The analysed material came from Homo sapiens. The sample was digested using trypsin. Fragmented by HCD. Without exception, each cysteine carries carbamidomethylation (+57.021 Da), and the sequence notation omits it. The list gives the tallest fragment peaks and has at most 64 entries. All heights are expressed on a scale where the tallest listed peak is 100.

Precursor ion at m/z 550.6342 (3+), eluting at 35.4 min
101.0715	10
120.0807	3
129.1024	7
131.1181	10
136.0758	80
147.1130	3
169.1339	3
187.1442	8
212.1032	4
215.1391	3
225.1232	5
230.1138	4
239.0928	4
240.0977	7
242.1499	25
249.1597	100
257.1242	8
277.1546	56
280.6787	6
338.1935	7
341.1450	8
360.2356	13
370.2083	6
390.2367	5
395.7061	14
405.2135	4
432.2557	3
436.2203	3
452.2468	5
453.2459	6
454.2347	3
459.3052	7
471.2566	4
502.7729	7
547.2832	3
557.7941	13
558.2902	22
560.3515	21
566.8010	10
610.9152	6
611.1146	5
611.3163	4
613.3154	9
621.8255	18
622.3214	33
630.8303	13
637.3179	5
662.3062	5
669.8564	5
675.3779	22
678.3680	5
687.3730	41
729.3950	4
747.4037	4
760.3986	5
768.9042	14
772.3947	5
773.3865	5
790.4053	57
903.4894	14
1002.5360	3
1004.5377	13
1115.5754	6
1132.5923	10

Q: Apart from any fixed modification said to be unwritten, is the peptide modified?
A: Yes, deamidation on N8.

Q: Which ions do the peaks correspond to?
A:
147.1130 → y1 +K
360.2356 → y3 +GR
459.3052 → y4 +V
560.3515 → y5 +T
280.6787 → y5²⁺
675.3779 → y6 +D
338.1935 → y6²⁺
790.4053 → y7 +N[Deamidated]
395.7061 → y7²⁺
903.4894 → y8 +L
452.2468 → y8²⁺
1004.5377 → y9 +T
502.7729 → y9²⁺
1132.5923 → y10 +Q
566.8010 → y10²⁺
630.8303 → y11²⁺ +Q
687.3730 → y12²⁺ +L
768.9042 → y13²⁺ +Y
277.1546 → b2 +LY
390.2367 → b3 +L
747.4037 → b6 +QQT
129.1024 → y1-H2O
772.3947 → y7-H2O
1115.5754 → y10-NH3
557.7941 → y10-H2O²⁺
558.2902 → y10-NH3²⁺
621.8255 → y11-H2O²⁺
622.3214 → y11-NH3²⁺
678.3680 → y12-H2O²⁺
760.3986 → y13-NH3²⁺
729.3950 → b6-H2O
249.1597 → a2
187.1442 → int(TL-CO)
212.1032 → int(QT-H2O)
215.1391 → int(TL)
230.1138 → int(QT)
242.1499 → int(LQ)
257.1242 → int(QQ)
370.2083 → int(LQQ)
405.2135 → int(YLQ)
471.2566 → int(LQQT)
101.0715 → Q immonium
136.0758 → Y immonium

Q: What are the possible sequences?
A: LYLQQTLN[Deamidated]DTVGRK
Estimated confidence: near certain

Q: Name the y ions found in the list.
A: y1, y3, y4, y5, y6, y7, y8, y9, y10, y11, y12 and y13.

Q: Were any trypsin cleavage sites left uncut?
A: 1 (after R13).

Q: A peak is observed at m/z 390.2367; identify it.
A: At m/z 390.2367: b3, corresponding to the first 3 residues (LYL), charge 1+.